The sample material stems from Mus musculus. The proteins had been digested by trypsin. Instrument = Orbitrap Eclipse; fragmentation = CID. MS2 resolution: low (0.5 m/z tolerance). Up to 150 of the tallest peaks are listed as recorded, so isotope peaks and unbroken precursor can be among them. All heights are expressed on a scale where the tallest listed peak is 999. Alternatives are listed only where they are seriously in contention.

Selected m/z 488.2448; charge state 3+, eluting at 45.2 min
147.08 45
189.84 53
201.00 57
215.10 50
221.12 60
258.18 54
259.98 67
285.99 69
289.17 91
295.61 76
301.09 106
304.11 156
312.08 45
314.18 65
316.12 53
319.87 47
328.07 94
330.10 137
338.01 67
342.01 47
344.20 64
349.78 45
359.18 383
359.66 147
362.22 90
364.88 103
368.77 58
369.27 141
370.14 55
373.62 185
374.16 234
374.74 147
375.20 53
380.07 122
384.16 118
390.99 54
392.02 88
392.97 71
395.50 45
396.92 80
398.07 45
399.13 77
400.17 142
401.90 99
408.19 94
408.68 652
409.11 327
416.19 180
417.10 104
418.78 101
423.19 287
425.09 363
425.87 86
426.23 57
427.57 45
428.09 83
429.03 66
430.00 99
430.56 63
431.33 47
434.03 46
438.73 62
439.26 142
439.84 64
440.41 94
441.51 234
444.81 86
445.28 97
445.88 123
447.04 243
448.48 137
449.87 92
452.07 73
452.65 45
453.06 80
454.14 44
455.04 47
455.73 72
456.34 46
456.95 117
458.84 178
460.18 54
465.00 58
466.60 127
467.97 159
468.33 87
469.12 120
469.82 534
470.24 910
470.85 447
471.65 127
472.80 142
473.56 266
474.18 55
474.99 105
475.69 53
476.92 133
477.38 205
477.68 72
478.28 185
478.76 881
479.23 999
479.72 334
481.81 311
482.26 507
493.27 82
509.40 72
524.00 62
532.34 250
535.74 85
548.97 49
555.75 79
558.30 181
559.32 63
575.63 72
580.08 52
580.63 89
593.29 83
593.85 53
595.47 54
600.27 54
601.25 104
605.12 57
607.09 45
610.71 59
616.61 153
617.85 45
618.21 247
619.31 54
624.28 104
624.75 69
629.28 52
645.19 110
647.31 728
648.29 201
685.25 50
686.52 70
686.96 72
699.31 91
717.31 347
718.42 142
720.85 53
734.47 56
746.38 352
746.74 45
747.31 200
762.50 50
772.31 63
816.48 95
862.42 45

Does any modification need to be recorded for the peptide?
No modification to report.

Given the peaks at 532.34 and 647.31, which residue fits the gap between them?
Between the peaks lies a gap of 114.97, matching aspartate (D), for which the residue mass is 115.03.

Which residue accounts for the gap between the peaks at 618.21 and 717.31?
It works out to 99.10, which fits valine (V) (residue mass 99.07).

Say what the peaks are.
y5 at 647.31; b8^2+ at 408.68; prec-18^3+ at 482.26; b7^2+ at 359.18; y6 at 746.38; b7 at 717.31; y7^2+ at 423.19; y4 at 532.34; b6 at 618.21; y5 13C at 648.29; y6^2+ at 373.62; b4 at 416.19; y2 at 304.11; b7 13C at 718.42; y8^2+ at 472.80; y11^2+ at 624.28; b8 at 816.48; b6 13C at 619.31

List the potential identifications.
1. SQLSCVVVDDIER (0.99)

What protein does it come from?
Vesicle-fusing ATPase (Nsf, P46460), residues 595 to 607.